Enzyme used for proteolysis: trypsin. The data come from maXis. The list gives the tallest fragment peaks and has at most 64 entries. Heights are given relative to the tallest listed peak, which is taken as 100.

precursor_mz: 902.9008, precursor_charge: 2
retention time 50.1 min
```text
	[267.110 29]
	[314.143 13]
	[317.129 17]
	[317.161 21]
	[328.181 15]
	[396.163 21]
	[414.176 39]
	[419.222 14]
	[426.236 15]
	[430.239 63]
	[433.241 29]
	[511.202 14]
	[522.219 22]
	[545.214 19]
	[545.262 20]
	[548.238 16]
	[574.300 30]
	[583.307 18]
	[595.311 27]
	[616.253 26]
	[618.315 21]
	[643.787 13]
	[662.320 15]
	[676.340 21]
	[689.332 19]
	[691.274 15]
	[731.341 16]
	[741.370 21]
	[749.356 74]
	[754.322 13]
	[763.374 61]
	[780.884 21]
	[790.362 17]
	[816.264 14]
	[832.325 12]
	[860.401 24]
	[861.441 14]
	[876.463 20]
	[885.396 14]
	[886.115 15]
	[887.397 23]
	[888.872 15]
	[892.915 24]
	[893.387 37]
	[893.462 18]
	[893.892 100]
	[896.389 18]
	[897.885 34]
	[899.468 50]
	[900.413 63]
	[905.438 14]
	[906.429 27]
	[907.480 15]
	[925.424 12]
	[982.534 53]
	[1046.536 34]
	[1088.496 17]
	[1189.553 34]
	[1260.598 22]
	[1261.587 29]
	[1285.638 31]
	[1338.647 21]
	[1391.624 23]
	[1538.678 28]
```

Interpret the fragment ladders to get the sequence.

For precursor m/z 902.9008 and charge 2+: neutral mass 1803.787 Da.

The y-ion series, read from the C-terminus, with a start of 19.018 (water plus a proton):
y(n) 430.239: +411.221 = a gap (residues unknown)
y(n) 545.262: +115.023 = D
y(n) 731.341: +186.079 = W
y(n) 860.401: +129.060 = E
y(n) 1088.496: +228.095 = a gap consistent with D + L/I, or E + V, or M + P, or N + N
y(n) 1189.553: +101.057 = T
y(n) 1260.598: +71.045 = A
y(n) 1391.624: +131.026 = M
y(n) 1538.678: +147.054 = F
From the last y ion up to MH+: 266.12 = a gap consistent with E + H

b series, read from the N-terminus, starting from a proton (1.007):
b2 267.110: +266.103 = a gap consistent with E + H
b3 414.176: +147.066 = F
b4 545.214: +131.038 = M
b5 616.253: +71.039 = A
b7 832.325: +216.072 = a gap consistent with D + T, or E + S

Between the cleavages of b 832.325 and y 1088.496, by the precursor mass: 115.02 = D
Between the cleavages of b 832.325 and y 860.401, by the precursor mass: 113.08 = L/I

Result: {266.103}FMATDLEWD{411.221}, incomplete where a mass is shown. Any L could be I.

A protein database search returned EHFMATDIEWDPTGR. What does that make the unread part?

266.103 = EH (calculated 266.102)
411.221 = PTGR (calculated 411.223)
Peptide mass: 1803.789 Da (calculated).

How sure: 99%
Assignments: 893.892 = p-H2O++ | 430.239 = y4 | 414.176 = b3 | 1189.553 = y10 | 267.110 = b2 | 1538.678 = y13 | 616.253 = b5 | 860.401 = y7 | 1391.624 = y12 | 1260.598 = y11 | 396.163 = b3-H2O | 545.262 = y5 | 545.214 = b4 | 1088.496 = y9 | 731.341 = y6 | 832.325 = b7